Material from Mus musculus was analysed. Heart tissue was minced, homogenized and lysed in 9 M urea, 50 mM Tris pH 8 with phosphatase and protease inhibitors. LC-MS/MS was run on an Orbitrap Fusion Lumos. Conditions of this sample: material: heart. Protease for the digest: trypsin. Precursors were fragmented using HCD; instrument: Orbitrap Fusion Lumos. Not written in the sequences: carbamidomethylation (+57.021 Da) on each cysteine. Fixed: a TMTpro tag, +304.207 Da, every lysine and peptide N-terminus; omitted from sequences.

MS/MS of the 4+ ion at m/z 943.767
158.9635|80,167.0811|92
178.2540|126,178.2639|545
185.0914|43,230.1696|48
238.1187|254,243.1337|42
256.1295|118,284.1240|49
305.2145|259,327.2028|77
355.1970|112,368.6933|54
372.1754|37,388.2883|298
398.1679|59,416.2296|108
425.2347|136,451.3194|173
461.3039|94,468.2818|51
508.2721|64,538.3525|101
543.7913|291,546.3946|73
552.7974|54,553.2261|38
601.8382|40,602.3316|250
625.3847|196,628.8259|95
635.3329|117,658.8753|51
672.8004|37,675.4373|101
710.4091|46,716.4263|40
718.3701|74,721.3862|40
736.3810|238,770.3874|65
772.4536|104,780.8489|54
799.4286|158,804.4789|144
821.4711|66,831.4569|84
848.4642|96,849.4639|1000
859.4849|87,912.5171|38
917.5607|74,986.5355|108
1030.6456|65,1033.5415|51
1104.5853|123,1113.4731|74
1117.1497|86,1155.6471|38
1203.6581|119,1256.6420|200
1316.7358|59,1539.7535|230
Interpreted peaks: 451.32 -> y1, 538.35 -> y2, 625.38 -> y3, 772.45 -> y4, 859.48 -> y5, 1256.64 -> y9, 628.83 -> y9²⁺, 1539.75 -> y12, 770.39 -> y12²⁺, 986.54 -> y13²⁺, 635.33 -> b4, 736.38 -> b5, 849.46 -> b6, 1033.54 -> b8, 1104.59 -> b9, 1203.66 -> b10, 1316.74 -> b11, 1117.15 -> b16²⁺, 718.37 -> b5-H2O, 831.46 -> b6-H2O, 821.47 -> a6, 167.08 -> int. PS-H2O, 185.09 -> int. PS, 238.12 -> int. PSA-H2O, 243.13 -> int. LE, 256.13 -> int. PSA, 284.12 -> int. PGE, 355.20 -> int. PSAV, 372.18 -> int. LEE, 398.17 -> int. PGDQ, 468.28 -> int. PSAVL, 546.39 -> int. LK, 553.23 -> int. PGEPGD, 675.44 -> int. ELK, 716.43 -> int. KPGE, 804.48 -> int. EELK, 305.21 -> tag ion
Shortlist:
* AGSDTLPSAVLLEELKPGEPGDQSFSSK 99%
PTMs: only the fixed ones | Elemental formula: C148[13C]21H274N34[15N]6O55 | Theoretical neutral mass: 3771.0400 Da | Explained intensity: 62% | Protein match: Neugrin (Ngrn, Q99KS2) | Location: 247-274 | Protein's organism: Mus musculus | Measured neutral mass: 3771.039 Da | Order not fixed by the main ion series: A1-D4, P7-S8, L12-L15, P17-E19, P20-Q23